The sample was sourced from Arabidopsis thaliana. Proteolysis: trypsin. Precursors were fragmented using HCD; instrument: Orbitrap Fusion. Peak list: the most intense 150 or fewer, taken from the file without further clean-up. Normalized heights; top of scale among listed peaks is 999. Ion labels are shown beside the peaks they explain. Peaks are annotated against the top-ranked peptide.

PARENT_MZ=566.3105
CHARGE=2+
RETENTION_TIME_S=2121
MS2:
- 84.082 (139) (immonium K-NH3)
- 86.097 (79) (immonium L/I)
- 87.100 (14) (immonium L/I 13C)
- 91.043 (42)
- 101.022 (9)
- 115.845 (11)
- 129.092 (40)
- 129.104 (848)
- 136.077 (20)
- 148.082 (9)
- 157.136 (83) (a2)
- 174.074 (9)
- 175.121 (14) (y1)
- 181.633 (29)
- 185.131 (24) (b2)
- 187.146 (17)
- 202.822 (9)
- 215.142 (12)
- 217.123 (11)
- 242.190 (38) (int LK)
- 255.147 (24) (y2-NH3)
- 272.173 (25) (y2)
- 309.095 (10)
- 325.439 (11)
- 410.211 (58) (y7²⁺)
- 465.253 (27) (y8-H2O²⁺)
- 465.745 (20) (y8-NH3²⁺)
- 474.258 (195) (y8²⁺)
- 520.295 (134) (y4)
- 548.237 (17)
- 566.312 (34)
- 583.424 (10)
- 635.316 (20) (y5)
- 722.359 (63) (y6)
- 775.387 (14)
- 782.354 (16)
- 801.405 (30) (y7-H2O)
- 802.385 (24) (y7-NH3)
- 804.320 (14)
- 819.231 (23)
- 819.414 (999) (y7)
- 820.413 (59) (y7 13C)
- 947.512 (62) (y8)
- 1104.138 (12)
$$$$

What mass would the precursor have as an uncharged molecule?
1130.606 Da, found by subtracting 1.00728 from the m/z and multiplying the difference by 2.

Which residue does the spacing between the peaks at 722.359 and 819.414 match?
That is a gap of 97.055, so it matches proline (P) (residue mass 97.053).

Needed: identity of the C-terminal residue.
It is arginine (R).

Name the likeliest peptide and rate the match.
ALKPSDTFPR, almost certain, 99%

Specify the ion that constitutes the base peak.
mz=819.414; ion=y7; description=the last 7 residues (PSDTFPR), charge 1+

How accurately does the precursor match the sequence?
Using the theoretical m/z of 566.3115, one obtains an error of -1.7 ppm.

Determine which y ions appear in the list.
y1, y2, y4, y5, y6, y7 and y8.

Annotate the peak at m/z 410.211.
The peak at m/z 410.211 is assigned to y7²⁺, which represents the last 7 residues (PSDTFPR), charge 2+.